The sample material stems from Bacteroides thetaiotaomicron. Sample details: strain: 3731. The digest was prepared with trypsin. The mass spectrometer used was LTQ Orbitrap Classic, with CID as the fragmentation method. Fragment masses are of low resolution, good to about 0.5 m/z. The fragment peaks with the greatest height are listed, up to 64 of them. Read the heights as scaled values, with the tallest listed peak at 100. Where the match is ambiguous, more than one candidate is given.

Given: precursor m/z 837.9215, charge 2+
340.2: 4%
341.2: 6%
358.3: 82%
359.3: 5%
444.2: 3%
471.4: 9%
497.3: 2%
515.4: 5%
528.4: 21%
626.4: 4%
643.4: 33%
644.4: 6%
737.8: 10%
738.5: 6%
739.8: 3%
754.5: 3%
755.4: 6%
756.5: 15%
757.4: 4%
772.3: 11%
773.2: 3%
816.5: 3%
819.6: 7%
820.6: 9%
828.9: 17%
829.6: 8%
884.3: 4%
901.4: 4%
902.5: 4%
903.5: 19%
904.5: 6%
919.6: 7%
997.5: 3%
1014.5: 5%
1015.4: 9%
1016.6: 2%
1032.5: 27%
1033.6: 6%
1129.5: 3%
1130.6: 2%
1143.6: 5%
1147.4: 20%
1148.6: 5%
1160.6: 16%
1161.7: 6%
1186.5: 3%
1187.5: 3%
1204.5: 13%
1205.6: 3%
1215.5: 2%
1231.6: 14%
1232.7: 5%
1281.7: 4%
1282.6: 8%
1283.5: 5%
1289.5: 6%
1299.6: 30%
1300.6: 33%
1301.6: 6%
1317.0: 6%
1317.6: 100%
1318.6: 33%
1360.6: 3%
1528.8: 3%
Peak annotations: 1317.6 -> b12 | 358.3 -> y3 | 1300.6 -> b12-17 | 1318.6 -> b12 13C | 643.4 -> y6 or b6 | 1299.6 -> b12-18 | 1032.5 -> y9 or b9 | 528.4 -> y5 | 1147.4 -> b10 | 903.5 -> y8 | 828.9 -> p-18^2 | 1160.6 -> y10 | 756.5 -> y7 | 1231.6 -> y11 | 1204.5 -> b11 | 772.3 -> b7 | 737.8 -> y13^2 | 1015.4 -> b9-17 or y9-17 | 471.4 -> y4 | 919.6 -> b8 | 1301.6 -> b12-17 13C | 1161.7 -> y10 13C | 755.4 -> b7-17 | 904.5 -> y8 13C | 738.5 -> y7-18 | 341.2 -> y3-17 | 1148.6 -> b10 13C | 1232.7 -> y11 13C | 359.3 -> y3 13C | 1143.6 -> y10-17 | 515.4 -> b5 | 340.2 -> y3-18 | 901.4 -> b8-18 | 757.4 -> y7 13C | 1528.8 -> b14 | 1360.6 -> y12 | 1186.5 -> b11-18 | 1129.5 -> b10-18 | 444.2 -> b4 | 754.5 -> b7-18 | 1205.6 -> b11 13C | 773.2 -> b7 13C | 497.3 -> b5-18
Proposed sequence: LSNEAQEFLDGLPNK
Confidence in the match: 99%
Mods: none
Formula: C73H115N19O26
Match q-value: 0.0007
Observed mass: 1673.828 Da